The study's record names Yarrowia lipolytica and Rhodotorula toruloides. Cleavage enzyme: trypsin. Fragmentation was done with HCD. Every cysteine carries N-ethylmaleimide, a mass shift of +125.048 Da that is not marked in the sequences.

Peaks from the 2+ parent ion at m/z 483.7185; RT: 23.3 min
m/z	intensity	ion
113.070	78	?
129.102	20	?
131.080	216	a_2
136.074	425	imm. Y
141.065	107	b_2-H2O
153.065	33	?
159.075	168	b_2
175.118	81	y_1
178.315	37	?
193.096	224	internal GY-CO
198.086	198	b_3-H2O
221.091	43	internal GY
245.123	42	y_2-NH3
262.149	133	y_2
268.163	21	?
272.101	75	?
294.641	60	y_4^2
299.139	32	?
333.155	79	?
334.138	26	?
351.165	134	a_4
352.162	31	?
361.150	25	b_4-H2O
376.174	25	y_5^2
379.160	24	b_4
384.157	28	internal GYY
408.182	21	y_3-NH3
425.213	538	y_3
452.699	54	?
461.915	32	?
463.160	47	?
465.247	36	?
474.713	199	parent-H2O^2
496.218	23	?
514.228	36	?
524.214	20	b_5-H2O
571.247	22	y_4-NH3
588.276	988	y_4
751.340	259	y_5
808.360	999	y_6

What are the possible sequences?
1. GTGYYYSR - 99%

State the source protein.
DnaJ family protein (Rt10032_c07g3263, A0A511KH62, Rhodotorula toruloides), residues 120 to 127 (other genes whose proteins hold it: 2).